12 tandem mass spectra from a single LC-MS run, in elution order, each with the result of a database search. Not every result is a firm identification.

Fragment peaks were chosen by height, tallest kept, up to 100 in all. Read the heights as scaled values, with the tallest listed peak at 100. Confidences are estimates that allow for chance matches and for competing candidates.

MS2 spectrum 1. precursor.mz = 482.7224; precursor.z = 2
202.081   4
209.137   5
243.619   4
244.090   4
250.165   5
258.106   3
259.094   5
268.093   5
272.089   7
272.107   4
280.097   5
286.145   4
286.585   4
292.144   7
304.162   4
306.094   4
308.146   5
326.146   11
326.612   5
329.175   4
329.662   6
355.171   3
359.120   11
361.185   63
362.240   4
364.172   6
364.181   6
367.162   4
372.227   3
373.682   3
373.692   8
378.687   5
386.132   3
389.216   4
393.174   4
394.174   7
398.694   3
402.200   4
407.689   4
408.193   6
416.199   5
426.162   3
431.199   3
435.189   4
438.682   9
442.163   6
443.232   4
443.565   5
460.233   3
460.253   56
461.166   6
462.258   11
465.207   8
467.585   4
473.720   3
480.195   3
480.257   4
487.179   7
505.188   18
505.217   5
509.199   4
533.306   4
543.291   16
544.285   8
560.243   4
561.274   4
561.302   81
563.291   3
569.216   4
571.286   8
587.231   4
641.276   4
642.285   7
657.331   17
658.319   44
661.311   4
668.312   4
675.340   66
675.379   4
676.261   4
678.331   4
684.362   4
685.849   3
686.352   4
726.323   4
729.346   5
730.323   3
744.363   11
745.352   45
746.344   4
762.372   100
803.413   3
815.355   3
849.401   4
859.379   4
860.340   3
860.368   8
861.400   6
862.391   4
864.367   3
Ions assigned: y7 (762.372), y5 (561.302), y6 (675.340), y3 (361.185), y4 (460.253), y7-17 (745.352), y6-17 (658.319), b5 (505.188), y6-18 (657.331), y5-18 (543.291), y7-18 (744.363), b5-18 (487.179), b3-18 (272.089), y6-17^2 (329.662), y8-18^2 (416.199), b6-17 (587.231), int SN (202.081), int SNTV (402.200), y4-17 (443.232), y8 (849.401), y2 (304.162), y6-18^2 (329.175), precursor-18^2 (473.720), b4-18 (386.132)
Plausible peptides:
  DSSNTVGER, 0.99
Mods: none | Formula: C36H61N13O18 | Mass error: +4.7 ppm

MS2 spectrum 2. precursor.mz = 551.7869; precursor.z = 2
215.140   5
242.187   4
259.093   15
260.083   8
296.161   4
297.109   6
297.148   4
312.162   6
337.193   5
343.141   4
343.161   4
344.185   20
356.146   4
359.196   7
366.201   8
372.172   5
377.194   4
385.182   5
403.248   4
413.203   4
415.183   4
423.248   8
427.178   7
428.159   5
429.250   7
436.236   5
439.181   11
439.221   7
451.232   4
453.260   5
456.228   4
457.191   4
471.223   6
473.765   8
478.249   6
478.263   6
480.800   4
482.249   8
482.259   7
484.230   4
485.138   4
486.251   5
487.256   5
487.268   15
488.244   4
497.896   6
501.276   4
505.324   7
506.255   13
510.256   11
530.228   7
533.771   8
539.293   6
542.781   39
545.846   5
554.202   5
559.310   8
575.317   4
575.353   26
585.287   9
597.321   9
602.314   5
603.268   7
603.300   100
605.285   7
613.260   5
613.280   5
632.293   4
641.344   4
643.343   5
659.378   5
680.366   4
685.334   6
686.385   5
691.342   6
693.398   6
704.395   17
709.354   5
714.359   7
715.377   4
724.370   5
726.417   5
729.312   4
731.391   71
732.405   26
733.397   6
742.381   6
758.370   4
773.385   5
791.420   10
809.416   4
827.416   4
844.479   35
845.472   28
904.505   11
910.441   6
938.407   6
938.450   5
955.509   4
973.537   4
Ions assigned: y5 (603.300), y6 (731.391), precursor-18^2 (542.781), y7 (844.479), a3 (344.185), y8^2 (487.268), b2 (259.093), y4 (506.255), y5-18 (585.287), b5 (597.321), y6^2 (366.201), b4-18 (482.259), y3-18 (359.196), y6-17 (714.359), y8-18^2 (478.263), b8-18 (938.450), b3 (372.172), b6-17 (709.354), int PEET (457.191), y8-18 (955.509), int IK (242.187), y4-18 (488.244), y8 (973.537), int PEE (356.146)
Plausible peptides:
  EEIKPEETK, 0.98
Mods: none | Formula: C47H79N11O19 | Mass error: +3.5 ppm

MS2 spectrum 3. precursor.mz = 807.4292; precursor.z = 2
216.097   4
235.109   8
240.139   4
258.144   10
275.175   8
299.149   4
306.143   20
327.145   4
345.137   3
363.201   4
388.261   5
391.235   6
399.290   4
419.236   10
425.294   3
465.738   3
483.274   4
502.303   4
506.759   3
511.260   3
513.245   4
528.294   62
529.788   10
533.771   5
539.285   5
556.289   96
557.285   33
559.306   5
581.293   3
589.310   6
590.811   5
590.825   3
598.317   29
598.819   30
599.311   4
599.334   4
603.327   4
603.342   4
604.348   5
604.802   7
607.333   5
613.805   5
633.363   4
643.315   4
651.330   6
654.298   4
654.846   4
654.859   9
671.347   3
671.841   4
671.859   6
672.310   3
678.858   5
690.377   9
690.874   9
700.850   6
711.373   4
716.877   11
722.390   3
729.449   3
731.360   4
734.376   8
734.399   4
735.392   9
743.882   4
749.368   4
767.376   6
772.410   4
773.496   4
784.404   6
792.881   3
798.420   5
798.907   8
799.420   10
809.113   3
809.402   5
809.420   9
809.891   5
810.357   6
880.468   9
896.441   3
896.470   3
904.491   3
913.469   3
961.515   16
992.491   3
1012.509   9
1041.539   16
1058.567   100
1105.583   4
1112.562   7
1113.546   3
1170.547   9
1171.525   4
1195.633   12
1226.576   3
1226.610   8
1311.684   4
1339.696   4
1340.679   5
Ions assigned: y10 (1058.567), b5 (556.289), a5 (528.294), y11^2 M+1 (598.819), y11^2 (598.317), b3 (306.143), y10-17 (1041.539), y9 (961.515), y11 (1195.633), y2-17 (258.144), y10^2 (529.788), b4 (419.236), y13^2 M+1 (690.874), b9 (880.468), y13^2 (690.377), y12^2 (654.859), b12 (1226.610), b2 (235.109), precursor-17^2 (798.907), y6 (734.376), y2 (275.175), b11 (1112.562), b12-18^2 (604.802), a4 (391.235), y11-18^2 (589.310), b8 (767.376), b12^2 (613.805), precursor-18^2 (798.420), y3 (388.261), y4 (502.303), a13 (1311.684), y5 (603.342), b13 (1339.696), int TN (216.097), b8-18 (749.368), y8 (904.491)
Plausible peptides:
  AYALHPGGIMTNLQK, 0.99
Mods: none | Formula: C72H116N20O20S | Mass error: +2.7 ppm

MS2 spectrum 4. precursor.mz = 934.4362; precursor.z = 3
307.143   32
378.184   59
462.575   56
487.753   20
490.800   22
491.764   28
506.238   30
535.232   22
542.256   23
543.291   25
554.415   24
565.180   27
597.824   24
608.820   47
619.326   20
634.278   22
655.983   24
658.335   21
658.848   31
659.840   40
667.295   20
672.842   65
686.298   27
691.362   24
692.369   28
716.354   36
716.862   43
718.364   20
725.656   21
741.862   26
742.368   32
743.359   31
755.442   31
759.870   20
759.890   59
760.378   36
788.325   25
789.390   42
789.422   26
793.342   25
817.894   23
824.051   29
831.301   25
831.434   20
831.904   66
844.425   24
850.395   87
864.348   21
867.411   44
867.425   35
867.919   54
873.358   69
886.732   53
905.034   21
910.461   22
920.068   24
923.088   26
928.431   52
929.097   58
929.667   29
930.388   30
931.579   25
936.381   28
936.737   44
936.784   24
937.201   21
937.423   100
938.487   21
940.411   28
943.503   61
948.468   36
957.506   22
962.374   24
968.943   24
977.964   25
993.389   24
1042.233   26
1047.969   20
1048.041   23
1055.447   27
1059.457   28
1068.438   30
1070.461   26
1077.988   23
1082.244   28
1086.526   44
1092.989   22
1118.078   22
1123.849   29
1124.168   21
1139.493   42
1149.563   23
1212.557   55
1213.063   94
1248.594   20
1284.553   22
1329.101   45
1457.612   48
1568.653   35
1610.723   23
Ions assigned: y8 (937.423), b23^2 M+1 (1213.063), y7 (850.395), y17^2 (873.358), b16^2 (831.904), b12^2 (672.842), b8 (943.503), y3 (378.184), b23^2 (1212.557), precursor-18^3 (928.431), y14 (1457.612), b10^2 (608.820), b13^2 M+1 (716.862), y10 (1139.493), b13^2 (716.354), b14^2 M+1 (760.378), y16-17 (1568.653), b17^2 (867.425), y2 (307.143), b6 (755.442), y4 (506.238), y16^2 (793.342), y17-18^2 (864.348), b20-17^2 (1047.969), y5 (619.326), b14^2 (759.870)
Plausible peptides:
  RLLKDEGMLC[Carbamidomethyl]GASSGSAMSC[Carbamidomethyl]AIQAC[Carbamidomethyl]K, 0.50
  RLIKDEGMLC[Carbamidomethyl]GASSGSAMSC[Carbamidomethyl]AIQAC[Carbamidomethyl]K, 0.50

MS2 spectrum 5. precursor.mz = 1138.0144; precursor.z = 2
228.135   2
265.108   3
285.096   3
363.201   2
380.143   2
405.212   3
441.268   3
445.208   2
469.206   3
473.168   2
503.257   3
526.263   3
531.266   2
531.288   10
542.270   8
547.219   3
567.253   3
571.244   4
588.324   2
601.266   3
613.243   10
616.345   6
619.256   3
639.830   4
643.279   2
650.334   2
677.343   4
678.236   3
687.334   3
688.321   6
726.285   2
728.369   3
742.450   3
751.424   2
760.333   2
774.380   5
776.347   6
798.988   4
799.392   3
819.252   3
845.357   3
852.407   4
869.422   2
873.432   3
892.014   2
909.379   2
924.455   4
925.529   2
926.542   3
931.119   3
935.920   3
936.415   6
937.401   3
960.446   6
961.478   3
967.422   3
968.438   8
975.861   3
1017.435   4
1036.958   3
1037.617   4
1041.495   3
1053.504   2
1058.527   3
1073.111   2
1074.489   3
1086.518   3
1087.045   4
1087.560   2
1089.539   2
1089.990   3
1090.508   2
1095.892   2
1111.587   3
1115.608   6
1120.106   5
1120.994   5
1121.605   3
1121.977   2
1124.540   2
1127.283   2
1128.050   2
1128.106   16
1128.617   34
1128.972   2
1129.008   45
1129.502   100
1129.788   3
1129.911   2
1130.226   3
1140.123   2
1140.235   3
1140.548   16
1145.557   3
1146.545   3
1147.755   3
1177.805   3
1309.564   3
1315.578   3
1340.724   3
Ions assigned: precursor-17^2 (1129.502), precursor-18^2 (1129.008), y4 (531.288), b4 (542.270), y7 (960.446), b5-17 (688.321), y14^2 M+1 (936.415), y6 (774.380), y15^2 (1017.435), b6 (852.407), b14^2 (937.401), b10 (1315.578), b3 (405.212), b5-18 (687.334), y14^2 (935.920), b7 (967.422)
Plausible peptides:
  QLYHYFDYNAWNEELNR, 0.99
Mods: none | Formula: C105H139N27O31 | Mass error: +0.5 ppm

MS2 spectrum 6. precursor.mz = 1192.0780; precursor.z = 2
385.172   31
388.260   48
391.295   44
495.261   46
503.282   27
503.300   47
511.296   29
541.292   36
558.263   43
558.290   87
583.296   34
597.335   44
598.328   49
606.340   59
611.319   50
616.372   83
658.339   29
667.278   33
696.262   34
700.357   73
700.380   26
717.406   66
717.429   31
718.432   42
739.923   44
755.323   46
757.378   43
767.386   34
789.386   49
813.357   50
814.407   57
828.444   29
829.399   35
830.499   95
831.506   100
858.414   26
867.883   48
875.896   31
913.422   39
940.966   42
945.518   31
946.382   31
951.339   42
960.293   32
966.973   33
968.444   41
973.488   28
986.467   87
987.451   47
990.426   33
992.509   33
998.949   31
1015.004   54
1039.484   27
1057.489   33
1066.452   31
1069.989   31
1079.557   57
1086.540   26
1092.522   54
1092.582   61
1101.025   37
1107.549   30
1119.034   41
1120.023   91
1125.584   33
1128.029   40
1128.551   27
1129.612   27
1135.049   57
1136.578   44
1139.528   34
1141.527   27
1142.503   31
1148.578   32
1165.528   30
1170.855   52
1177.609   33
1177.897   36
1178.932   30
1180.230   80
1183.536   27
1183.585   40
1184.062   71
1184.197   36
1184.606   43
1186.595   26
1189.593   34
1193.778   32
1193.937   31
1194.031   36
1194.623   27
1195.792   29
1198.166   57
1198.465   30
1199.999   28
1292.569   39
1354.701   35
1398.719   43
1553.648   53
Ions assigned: y7 M+1 (831.506), y7 (830.499), b6 (558.290), b12 (986.467), y5 (616.372), b8 (700.357), y6 (717.406), y9 (1092.582), b10 (814.407), y22^2 (1092.522), b17 (1553.648), b7-18 (611.319), y3 (388.260), b9 (757.378), b12-18 (968.444), b23^2 (1119.034), y23^2 (1128.029), precursor-17^2 (1183.585), y18^2 (913.422), b19-17^2 (875.896), y8 (945.518), b14-18 (1142.503), y4 (503.282), y6-17 (700.380)
Plausible peptides:
  KAAATDAAGGGDSSMFDITLDQLK, 0.99
Mods: none | Formula: C100H163N27O38S | Mass error: +1.7 ppm

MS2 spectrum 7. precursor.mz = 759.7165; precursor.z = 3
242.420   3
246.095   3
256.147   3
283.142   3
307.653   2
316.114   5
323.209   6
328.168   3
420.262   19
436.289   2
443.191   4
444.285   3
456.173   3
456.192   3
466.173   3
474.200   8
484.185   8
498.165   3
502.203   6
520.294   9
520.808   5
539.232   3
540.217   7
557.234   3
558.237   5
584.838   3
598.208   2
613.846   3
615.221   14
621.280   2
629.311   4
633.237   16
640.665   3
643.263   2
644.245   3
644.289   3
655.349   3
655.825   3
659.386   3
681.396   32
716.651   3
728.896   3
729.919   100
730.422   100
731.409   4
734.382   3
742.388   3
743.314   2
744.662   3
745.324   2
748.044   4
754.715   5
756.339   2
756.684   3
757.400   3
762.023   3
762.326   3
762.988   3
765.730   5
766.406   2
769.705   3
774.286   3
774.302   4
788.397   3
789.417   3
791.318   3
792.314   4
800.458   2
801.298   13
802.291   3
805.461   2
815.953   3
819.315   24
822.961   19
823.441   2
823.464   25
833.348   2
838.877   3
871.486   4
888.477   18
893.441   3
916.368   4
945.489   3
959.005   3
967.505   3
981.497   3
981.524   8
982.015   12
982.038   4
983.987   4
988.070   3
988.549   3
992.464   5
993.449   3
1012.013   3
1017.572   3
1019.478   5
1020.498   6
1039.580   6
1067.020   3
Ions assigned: y14^2 M+1 (730.422), y14^2 (729.919), y13^2 (681.396), y15^2 M+1 (823.464), b6 (819.315), int PPPK (420.262), y15^2 (822.961), y16^2 (888.477), b5 (633.237), b5-18 (615.221), b6-18 (801.298), y10^2 (520.294), a4 (474.200), b4-18 (484.185), y17^2 (981.524), int PPK (323.209), b4 (502.203), y10 (1039.580), b3 (316.114), y8 (871.486), b7 (916.368), a6 (791.318), y4 (444.285), y7 (800.458)
Plausible peptides:
  EGEWMWPPPKPAAIENPLSK, 0.90
Mods: none | Formula: C106H157N25O29S | Mass error: -1.0 ppm

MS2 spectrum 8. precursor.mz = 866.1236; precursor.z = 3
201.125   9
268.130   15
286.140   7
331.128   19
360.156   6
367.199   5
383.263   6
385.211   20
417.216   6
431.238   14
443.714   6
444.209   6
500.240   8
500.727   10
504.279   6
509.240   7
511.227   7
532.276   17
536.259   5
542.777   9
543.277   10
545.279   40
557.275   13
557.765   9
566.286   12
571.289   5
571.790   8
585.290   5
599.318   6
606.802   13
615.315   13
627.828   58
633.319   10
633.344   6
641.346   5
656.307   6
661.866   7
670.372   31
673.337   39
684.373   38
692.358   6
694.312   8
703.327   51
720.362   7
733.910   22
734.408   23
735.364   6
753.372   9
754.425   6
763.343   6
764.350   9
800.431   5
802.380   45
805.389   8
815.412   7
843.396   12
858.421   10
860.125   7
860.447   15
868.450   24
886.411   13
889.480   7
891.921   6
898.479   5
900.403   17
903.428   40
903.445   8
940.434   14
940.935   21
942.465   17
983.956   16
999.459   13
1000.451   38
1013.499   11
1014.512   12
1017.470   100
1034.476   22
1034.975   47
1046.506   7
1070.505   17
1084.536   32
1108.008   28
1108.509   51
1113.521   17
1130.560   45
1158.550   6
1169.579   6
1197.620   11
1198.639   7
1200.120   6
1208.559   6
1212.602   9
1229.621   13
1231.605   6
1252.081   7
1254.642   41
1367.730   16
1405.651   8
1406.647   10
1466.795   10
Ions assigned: y8 (1017.470), b12^2 (627.828), y6 (802.380), y9 (1130.560), b12 (1254.642), y4 (545.279), y7 (903.428), y5 (673.337), y8-17 (1000.451), b13^2 (684.373), b10 (1084.536), b14^2 M+1 (734.408), b14^2 (733.910), b3 (331.128), b8 (942.465), y9-17 (1113.521), b13 (1367.730), precursor-17^3 (860.447), y3 (431.238), y10-17^2 (606.802), y9-17^2 (557.275), y7-17 (886.411), y8-18 (999.459), y10 (1229.621), y10^2 (615.315), b7 (843.396), b9 (1013.499), b11 (1197.620), b14 (1466.795), y8-17^2 (500.727), b5 (543.277), y10-17 (1212.602), b10^2 (542.777), y8-18^2 (500.240), precursor-18^3 (860.125), b17-17^2 (889.480), y8^2 (509.240), b11^2 (599.318), int LGIV (383.263), b4 (444.209), y5-17 (656.307)
Plausible peptides:
  SNEIVYHVAALGIVLNTEQNQQR, 0.99
Mods: none | Formula: C112H182N34O37 | Mass error: +3.3 ppm

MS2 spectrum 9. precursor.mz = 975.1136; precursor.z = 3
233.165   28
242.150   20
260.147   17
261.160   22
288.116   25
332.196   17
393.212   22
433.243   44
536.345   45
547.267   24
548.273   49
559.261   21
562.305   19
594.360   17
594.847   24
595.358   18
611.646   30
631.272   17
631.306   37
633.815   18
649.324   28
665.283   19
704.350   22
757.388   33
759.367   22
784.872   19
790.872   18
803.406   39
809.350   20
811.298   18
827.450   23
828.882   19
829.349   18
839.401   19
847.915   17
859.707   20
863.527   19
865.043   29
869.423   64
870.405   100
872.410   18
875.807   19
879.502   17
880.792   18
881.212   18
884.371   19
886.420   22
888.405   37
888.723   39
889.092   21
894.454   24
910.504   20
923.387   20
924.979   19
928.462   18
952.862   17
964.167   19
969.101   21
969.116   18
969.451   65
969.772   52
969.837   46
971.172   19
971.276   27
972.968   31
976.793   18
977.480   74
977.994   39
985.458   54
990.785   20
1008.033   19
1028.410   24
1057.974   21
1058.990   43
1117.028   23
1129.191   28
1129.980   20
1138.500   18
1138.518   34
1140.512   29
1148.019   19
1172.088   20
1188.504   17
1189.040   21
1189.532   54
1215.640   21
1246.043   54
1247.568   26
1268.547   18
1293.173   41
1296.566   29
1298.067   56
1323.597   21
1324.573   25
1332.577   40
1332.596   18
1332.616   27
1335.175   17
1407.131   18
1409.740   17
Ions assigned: y15^2 (870.405), precursor-17^3 (969.451), y21^2 (1246.043), b5 (548.273), b4 (433.243), b23^2 (1332.577), b6-18 (631.306), y7 (757.388), y22^2 (1296.566), a2 (233.165), b6 (649.324), y8 (894.454), b2 (261.160), y18^2 (1057.974), y23-17^2 (1323.597), b7 (809.350), precursor-18^3 (969.116), y11^2 (633.815), b3 (332.196)
Plausible peptides:
  LFATDTC[Carbamidomethyl]FDIC[Carbamidomethyl]NQALQMHGGYGYIK, 0.90
Mods: carbamidomethylation on C7 and carbamidomethylation on C11 | Formula: C129H191N33O39S3 | Mass error: +1.7 ppm

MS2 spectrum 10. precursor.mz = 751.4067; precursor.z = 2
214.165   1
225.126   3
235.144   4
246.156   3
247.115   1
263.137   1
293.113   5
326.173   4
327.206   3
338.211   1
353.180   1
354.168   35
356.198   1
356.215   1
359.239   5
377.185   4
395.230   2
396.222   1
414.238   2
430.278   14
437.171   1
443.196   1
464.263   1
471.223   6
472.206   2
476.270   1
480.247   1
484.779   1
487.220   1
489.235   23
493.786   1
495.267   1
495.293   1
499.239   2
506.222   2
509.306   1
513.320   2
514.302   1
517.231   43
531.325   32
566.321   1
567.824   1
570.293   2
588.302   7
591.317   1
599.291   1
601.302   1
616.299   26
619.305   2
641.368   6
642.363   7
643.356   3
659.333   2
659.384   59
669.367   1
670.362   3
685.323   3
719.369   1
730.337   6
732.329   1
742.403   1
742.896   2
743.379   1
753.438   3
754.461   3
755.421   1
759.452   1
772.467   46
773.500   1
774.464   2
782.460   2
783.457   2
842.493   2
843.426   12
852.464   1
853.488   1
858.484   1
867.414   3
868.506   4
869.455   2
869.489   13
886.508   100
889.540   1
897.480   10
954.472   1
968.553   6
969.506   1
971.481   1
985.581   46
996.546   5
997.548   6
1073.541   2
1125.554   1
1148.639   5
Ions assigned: y8 (886.508), y6 (659.384), y7 (772.467), y9 (985.581), b4 (517.231), b3 (354.168), y5 (531.325), b5 (616.299), a4 (489.235), y4 (430.278), y8-17 (869.489), b7 (843.426), a5 (588.302), y6-17 (642.363), b6 (730.337), y9-17 (968.553), y6-18 (641.368), int EY (293.113), y3 (359.239), y10 (1148.639), a3 (326.173), int YVN (377.185), y8-18 (868.506), b2 (225.126), y2 (246.156), y7-18 (754.461), y5-18 (513.320), int EYVN (506.222), precursor-17^2 (742.896), int LQTA (414.238), y9-17^2 (484.779), y5-17 (514.302), precursor-18^2 (742.403), b8 (971.481), b10-18 (1125.554)
Plausible peptides:
  [Gln->pyro-Glu]-QLEYVNLQTALAR, 0.99
Mods: cyclisation to pyroglutamate on the N-terminus | Formula: C67H108N18O21 | Mass error: +3.5 ppm

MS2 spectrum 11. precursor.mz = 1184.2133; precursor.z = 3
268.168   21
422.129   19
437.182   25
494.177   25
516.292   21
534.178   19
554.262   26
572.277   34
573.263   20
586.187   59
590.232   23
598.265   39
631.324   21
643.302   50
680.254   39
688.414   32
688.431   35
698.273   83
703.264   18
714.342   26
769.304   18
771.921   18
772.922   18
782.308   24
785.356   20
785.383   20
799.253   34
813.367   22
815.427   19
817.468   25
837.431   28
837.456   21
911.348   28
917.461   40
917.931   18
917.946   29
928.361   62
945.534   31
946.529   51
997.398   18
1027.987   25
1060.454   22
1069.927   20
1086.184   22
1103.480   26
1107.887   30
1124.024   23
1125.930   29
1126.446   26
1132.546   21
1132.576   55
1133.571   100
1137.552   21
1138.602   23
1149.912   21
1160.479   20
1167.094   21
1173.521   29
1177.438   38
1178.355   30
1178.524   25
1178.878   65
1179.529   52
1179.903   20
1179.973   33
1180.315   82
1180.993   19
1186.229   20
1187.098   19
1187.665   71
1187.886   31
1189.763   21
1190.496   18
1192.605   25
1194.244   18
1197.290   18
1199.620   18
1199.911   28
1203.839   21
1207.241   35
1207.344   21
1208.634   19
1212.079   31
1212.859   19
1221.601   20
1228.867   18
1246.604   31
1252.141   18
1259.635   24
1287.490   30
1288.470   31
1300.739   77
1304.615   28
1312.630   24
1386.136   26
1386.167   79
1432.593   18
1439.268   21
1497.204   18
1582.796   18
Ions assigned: b5 (698.273), y11 (1300.739), y10 (1187.665), b7 (928.361), y20^2 (1132.576), y16^2 (917.461), b5-18 (680.254), y6 (688.431), y8 (945.534), y22^2 (1246.604), b10 (1287.490), y15^2 (837.431), y7 (817.468), precursor-17^3 (1178.524), int PIG (268.168), y14^2 (771.921)
Plausible peptides:
  TC[Carbamidomethyl]C[Carbamidomethyl]YITEMNNPIGYC[Carbamidomethyl]MGNAIEIQESLDLLK, 0.90
Mods: carbamidomethylation on C2, carbamidomethylation on C3 and carbamidomethylation on C15 | Formula: C150H240N38O51S5 | Mass error: +6.3 ppm

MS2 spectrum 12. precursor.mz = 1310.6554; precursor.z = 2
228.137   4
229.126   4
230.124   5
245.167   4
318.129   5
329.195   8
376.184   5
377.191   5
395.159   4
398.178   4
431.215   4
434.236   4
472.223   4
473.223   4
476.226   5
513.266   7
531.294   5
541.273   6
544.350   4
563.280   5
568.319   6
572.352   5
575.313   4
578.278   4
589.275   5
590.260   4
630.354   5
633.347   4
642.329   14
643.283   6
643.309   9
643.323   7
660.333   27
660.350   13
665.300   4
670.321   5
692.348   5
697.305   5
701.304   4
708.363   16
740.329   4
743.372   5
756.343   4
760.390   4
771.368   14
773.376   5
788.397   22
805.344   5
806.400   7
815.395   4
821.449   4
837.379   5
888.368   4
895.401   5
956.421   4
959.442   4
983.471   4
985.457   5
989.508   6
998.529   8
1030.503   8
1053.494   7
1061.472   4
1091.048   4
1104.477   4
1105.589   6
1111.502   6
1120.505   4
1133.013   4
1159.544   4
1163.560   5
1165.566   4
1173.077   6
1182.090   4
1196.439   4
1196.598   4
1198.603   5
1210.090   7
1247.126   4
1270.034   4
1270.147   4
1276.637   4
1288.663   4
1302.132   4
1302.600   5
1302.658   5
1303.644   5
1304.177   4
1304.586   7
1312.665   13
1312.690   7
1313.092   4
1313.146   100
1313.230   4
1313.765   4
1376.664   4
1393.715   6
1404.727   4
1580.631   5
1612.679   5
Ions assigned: b6 (660.333), b8 (788.397), b6-18 (642.329), b8-17 (771.368), b6-17 (643.309), b10 (998.529), y19^2 (1030.503), y3 (329.195), y9 (989.508), b3 (376.184), y4 (476.226), y22^2 (1196.598), b4-18 (472.223), precursor-17^2 (1302.132)
Plausible peptides:
  EVFNAVGAPIEFDELLASELM[Oxidation]PGR, 0.90
Mods: oxidation on M21 | Formula: C117H182N28O38S | Mass error: +2.7 ppm

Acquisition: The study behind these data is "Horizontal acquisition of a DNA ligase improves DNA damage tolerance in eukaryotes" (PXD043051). organism=Adineta vaga. The sample: material: whole animal soluble protein extract. The proteins were cleaved with trypsin. The data come from timsTOF Pro.